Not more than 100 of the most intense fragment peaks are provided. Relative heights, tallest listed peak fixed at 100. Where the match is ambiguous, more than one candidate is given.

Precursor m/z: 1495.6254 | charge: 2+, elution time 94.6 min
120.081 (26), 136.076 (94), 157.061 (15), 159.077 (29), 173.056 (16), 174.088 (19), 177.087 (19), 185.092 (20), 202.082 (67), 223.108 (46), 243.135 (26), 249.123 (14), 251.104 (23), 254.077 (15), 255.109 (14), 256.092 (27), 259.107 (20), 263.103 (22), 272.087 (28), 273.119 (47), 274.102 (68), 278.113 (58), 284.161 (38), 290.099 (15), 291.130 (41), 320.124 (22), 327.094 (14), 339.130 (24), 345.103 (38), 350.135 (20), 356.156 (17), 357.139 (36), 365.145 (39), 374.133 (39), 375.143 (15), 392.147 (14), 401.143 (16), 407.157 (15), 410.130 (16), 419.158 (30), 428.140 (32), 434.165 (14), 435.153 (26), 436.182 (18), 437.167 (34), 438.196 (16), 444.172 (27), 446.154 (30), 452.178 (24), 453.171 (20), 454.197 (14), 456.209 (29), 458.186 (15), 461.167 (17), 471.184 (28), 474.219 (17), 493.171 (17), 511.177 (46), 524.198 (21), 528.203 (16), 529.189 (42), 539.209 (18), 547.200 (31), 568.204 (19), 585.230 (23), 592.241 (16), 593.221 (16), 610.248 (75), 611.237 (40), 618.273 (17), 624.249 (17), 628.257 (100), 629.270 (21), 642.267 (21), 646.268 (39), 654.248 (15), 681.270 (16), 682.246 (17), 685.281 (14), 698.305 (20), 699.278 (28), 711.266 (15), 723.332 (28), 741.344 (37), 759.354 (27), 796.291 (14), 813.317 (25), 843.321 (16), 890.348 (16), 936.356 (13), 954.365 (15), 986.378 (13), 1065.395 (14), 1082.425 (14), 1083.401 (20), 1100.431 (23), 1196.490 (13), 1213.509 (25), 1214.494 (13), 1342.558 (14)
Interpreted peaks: imm(F) 120.081, imm(Y) 136.076, y2-H2O 159.077, b2 173.056, y2 177.087, a3 202.082, DSS-H2O internal 272.087, y3-H2O 273.119, y3-NH3 274.102, DSS internal 290.099, y3 291.130, b4-H2O 327.094, b4 345.103, FDS internal 350.135, PSGN internal 356.156, SYN internal 365.145, SGND internal 374.133, EFD internal 392.147, b5-H2O 428.140, y4-H2O 436.182, y4-NH3 437.167, b5 446.154, SSYN internal 452.178, y4 454.197, PSGND internal 471.184, y5-NH3 524.198, PSGNDG internal 528.203, b6-H2O 529.189, b6 547.200, y6-H2O 610.248, y6-NH3 611.237, a7 618.273, y6 628.257, b7 646.268, b8-H2O 741.344, b8 759.354, y8 890.348
Sequence: GDGDTTVIGGPSGNDGGNSAEIEFDSSYNSA (90%)
Modifications: none | Formula: C121H180N34O55 | Theoretical neutral mass: 2989.2333 Da | Error: +1.0 ppm | Explained intensity: 49% | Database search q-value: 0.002 | Protein match: GPI anchored protein, putative (AFUA_4G09600, Q4WPK6) | Location: 210-240 | Residues the ladder does not order: G1-D2, G3-D4, G9-E23, F24-D25, S30-A31

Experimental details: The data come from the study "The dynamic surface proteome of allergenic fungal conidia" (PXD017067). Sample details: strain: CEA10; material: resting conidia. The proteins had been digested by trypsin. The measurements were made on Q Exactive.